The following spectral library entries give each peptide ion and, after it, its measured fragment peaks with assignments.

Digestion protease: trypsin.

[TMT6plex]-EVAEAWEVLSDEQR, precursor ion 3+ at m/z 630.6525
[110.07,113]
[111.04,81]
[112.09,34] = imm R-NH3
[113.06,29]
[120.08,46]
[132.08,87]
[133.09,271]
[136.08,45]
[137.06,45]
[155.07,82]
[158.09,73] = y1-NH3
[159.09,999] = imm W
[170.06,47]
[175.12,225] = y1
[177.11,50]
[183.11,33] = internal LS-H2O
[185.16,63]
[187.09,147]
[201.12,61] = internal LS
[203.07,29] = internal SD
[230.17,218] = tag ion
[240.10,38]
[248.18,98]
[258.12,64] = internal AW
[286.15,72] = y2-NH3
[287.15,36]
[299.10,65]
[303.18,281] = y2
[316.13,59] = internal WE
[331.22,32] = a1
[359.21,153] = b1
[376.28,96]
[402.22,61]
[411.23,42]
[414.21,34] = y3-H2O
[430.29,44] = a2
[432.22,235] = y3
[458.24,28]
[458.28,176] = b2
[458.74,31]
[466.30,64]
[481.26,29]
[525.29,41]
[529.32,231] = b3
[547.25,100] = y4
[603.31,37]
[608.82,50]
[622.42,157]
[634.28,418] = y5
[658.36,673] = b4
[701.40,58] = a5
[729.40,793] = b5
[747.36,287] = y6
[798.42,40]
[803.43,34]
[846.43,203] = y7
[887.47,60]
[915.47,148] = b6
[975.47,77] = y8
[1023.55,36]
[1044.52,101] = b7
[1067.58,29]
[1103.73,35]
[1104.74,45]
Reliability: 0.99

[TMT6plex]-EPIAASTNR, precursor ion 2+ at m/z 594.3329
[110.07,529]
[112.09,109] = imm R-NH3
[115.02,70]
[116.07,129]
[136.08,81]
[155.08,69]
[158.09,195] = y1-NH3
[160.04,78]
[175.12,465] = y1
[175.16,119]
[178.05,472]
[183.15,152]
[188.16,67]
[210.02,150]
[211.14,105]
[215.07,337]
[225.10,69]
[230.16,83]
[230.17,999] = tag ion
[234.02,78]
[242.15,222]
[248.18,363]
[256.14,177]
[271.18,61]
[272.13,151] = y2-NH3
[276.17,123]
[282.18,118] = internal PIA
[284.16,111]
[285.01,156]
[296.13,64]
[297.66,70]
[299.06,71]
[321.66,120]
[331.22,559] = a1
[355.07,89]
[356.07,82]
[356.16,70]
[359.21,803] = b1
[374.22,92]
[376.27,140]
[430.25,140]
[456.26,64] = b2
[483.29,60]
[494.81,64]
[511.28,344]
[530.35,60]
[541.35,72] = a3
[548.28,61] = y5
[567.31,107]
[569.35,244] = b3
[585.32,65] = precursor-H2O^2
[585.82,129] = precursor-NH3^2
[619.31,176] = y6
[640.39,245] = b4
[642.32,66]
[711.42,128] = b5
[733.33,62]
[780.44,64] = b6-H2O
[798.45,92] = b6
[811.44,67] = y8-H2O
[812.43,94] = y8-NH3
[829.45,801] = y8
[1029.53,114]
[1031.53,366]
Reliability: 0.99

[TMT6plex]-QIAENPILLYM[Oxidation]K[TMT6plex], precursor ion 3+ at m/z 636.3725
[110.07,108]
[120.08,55]
[136.08,154] = imm Y
[175.12,47]
[178.05,26]
[183.15,225] = internal PI-CO
[199.18,39]
[201.09,26] = internal AE
[211.14,41] = internal PI
[226.08,52] = internal EN-H2O
[230.08,27]
[230.17,367] = tag ion
[244.09,58] = internal EN
[248.18,268]
[249.16,32]
[253.12,21]
[271.68,58]
[273.21,27]
[301.24,22]
[311.69,23] = y3-CH4SO^2
[315.13,24] = internal AEN
[336.20,29]
[340.15,22]
[343.69,44] = y3^2
[345.22,32]
[358.23,120] = b1
[376.28,352] = y1
[393.22,89]
[433.30,21]
[441.75,114]
[443.32,28] = a2
[447.31,36]
[459.31,292] = y2-CH4SO
[471.31,181] = b2
[472.29,29]
[472.79,282]
[475.78,67]
[515.82,70]
[523.31,153] = y2
[529.32,29]
[529.82,291]
[542.35,236] = b3
[572.36,202]
[586.36,81]
[614.87,59]
[622.38,312] = y3-CH4SO
[627.87,47]
[643.40,28] = a4
[671.39,269] = b4
[686.37,125] = y3
[735.46,173] = y4-CH4SO
[740.41,28]
[757.44,57] = a5
[758.44,64]
[767.42,25] = b5-H2O
[768.41,44] = b5-NH3
[782.87,26]
[784.43,31]
[785.43,999] = b5
[799.46,76] = y4
[848.54,170] = y5-CH4SO
[882.49,34] = b6
[912.54,39] = y5
[995.57,54] = b7
Reliability: 0.99

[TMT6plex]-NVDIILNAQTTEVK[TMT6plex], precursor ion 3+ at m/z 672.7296
[110.07,103]
[120.08,31]
[158.09,85] = internal NA-CO
[175.12,118]
[175.16,35]
[178.05,31]
[183.11,35]
[185.09,88]
[186.09,91] = internal NA
[188.16,33]
[200.10,43] = internal AQ
[201.12,31]
[207.12,52]
[212.10,58]
[213.09,62] = internal TE-H2O
[214.40,55]
[228.13,156] = internal LN
[230.17,390] = tag ion
[231.10,35] = internal TE
[235.12,39]
[248.18,61]
[271.18,39]
[288.20,448]
[299.17,75] = internal LNA
[344.21,92] = b1
[376.27,765] = y1
[392.74,63]
[415.29,31] = a2
[442.24,48]
[443.28,91] = b2
[449.28,35]
[456.23,58]
[458.28,46]
[462.26,66]
[473.33,44]
[475.34,640] = y2
[541.82,90]
[542.26,272]
[558.31,979] = b3
[559.35,43]
[576.30,186]
[577.77,127]
[586.37,69] = y3-H2O
[604.38,301] = y3
[633.32,50]
[643.39,76]
[649.35,104]
[659.34,60]
[675.83,46]
[677.35,233]
[705.43,307] = y4
[750.41,72]
[756.48,83] = a5
[770.45,34]
[784.47,999] = b5
[788.47,31] = y5-H2O
[806.48,294] = y5
[863.49,31]
[897.56,246] = b6
[917.51,56] = y6-NH3
[934.53,108] = y6
[1011.60,101] = b7
[1082.64,42] = b8
[1106.58,92]
Reliability: 0.99

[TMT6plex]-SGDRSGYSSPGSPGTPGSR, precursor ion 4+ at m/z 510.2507
[112.09,71] = imm R-NH3
[113.07,44]
[115.09,72]
[116.07,47]
[117.07,51] = internal SG-CO
[136.08,339] = imm Y
[145.06,87] = internal SG
[153.10,49]
[155.08,266] = internal PG
[157.06,46]
[158.09,95] = y1-NH3
[175.12,255] = y1
[208.62,454] = y4^2
[214.69,46]
[224.10,59] = internal SPG-H2O
[228.13,40]
[230.17,76] = tag ion
[238.12,44] = internal PGT-H2O
[242.11,102] = internal SPG
[248.18,999]
[250.13,44] = y5-H2O^2
[256.13,53] = internal PGT
[259.14,47] = y5^2
[262.15,63] = y2
[301.16,40] = y3-H2O
[302.15,53] = y3-NH3
[304.64,48]
[319.17,390] = y3
[348.16,224]
[356.19,41]
[398.21,45] = y4-H2O
[399.20,154] = y4-NH3
[416.19,92] = internal GDRS
[416.22,922] = y4
[450.76,161]
[457.77,50]
[494.28,49]
[522.78,184]
[540.79,45]
[549.77,57]
[556.28,177] = y6-H2O
[560.24,140]
[563.77,118] = b9^2
[571.31,428]
[574.29,100] = y6
[614.83,46]
[626.81,95]
[640.81,210] = b11^2
[653.34,80] = y7-H2O
[661.82,40]
[662.32,46]
[670.32,403]
[675.32,126] = b12-H2O^2
[684.32,181] = b12^2
[695.31,130]
[723.30,136]
[747.36,59]
[761.36,126] = b14^2
[782.34,41]
[792.33,93]
[810.34,46]
[869.37,54]
[879.36,70]
[894.44,44] = y10-H2O
Reliability: 0.99

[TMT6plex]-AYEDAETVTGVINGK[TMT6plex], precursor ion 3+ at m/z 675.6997
[110.07,228]
[120.08,54]
[133.09,53]
[136.08,77] = imm Y
[159.08,96] = internal TG
[173.13,109] = internal TV-CO
[175.12,90]
[183.11,85] = internal TV-H2O
[185.16,60]
[195.08,87]
[201.12,107] = internal TV
[213.09,133]
[230.17,665] = tag ion
[240.13,56] = internal VTG-H2O
[248.18,123]
[258.14,106] = internal VTG
[284.16,163]
[301.21,107] = b1
[343.25,101]
[376.27,326] = y1
[390.19,74]
[433.30,711] = y2
[454.71,52]
[456.29,99]
[464.27,100] = b2
[482.23,74]
[496.23,197]
[505.24,133]
[506.32,132]
[523.78,62]
[529.32,111]
[530.31,143] = y3-NH3
[531.77,111]
[547.34,999] = y3
[558.31,60]
[587.28,105]
[593.31,198] = b3
[596.29,56]
[598.84,67]
[605.30,52]
[616.32,89]
[634.35,74]
[643.40,94] = y4-NH3
[660.42,668] = y4
[692.40,84]
[708.34,714] = b4
[753.38,80]
[759.49,89] = y5
[761.43,72]
[763.37,65]
[779.37,535] = b5
[816.51,179] = y6
[850.46,60]
[880.42,84] = a6
[908.42,682] = b6
[917.56,141] = y7
[949.50,78]
[965.44,76]
[981.47,57] = a7
[991.45,456] = b7-H2O
[1009.47,373] = b7
[1046.56,78]
[1047.56,80]
[1266.59,54] = b10
Reliability: 0.99